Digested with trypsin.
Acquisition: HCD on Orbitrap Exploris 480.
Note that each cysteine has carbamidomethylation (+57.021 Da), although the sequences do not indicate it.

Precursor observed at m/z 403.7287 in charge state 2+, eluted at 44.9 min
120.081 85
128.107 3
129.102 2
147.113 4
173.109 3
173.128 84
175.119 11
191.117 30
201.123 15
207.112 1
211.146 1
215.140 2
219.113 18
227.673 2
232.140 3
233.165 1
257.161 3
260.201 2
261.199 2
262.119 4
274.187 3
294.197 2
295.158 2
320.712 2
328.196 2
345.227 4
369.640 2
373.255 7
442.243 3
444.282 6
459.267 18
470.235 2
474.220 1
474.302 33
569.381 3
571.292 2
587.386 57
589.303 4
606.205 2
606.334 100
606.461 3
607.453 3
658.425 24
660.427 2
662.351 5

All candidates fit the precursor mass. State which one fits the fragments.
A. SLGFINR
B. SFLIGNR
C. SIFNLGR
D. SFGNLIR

Which one? C, SIFNLGR. Matched b and y ions stand at 3 for A, 2 for B, 6 for C and 1 for D.

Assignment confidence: high, 98%
Explained peaks:
120.081,immonium F
173.128,a2
175.119,y1
201.123,b2
232.140,y2
262.119,internal FN
295.158,y5-NH3^2+
328.196,y3-NH3
345.227,y3
442.243,y4-NH3
459.267,y4
589.303,y5-NH3
606.334,y5
Likely co-fragmented peptide: FALTVVR, charge 2, m/z 403.25; its peaks: b2 219.113, y2 274.187, y3 373.255, y4 474.302, y5 587.386, y6 658.425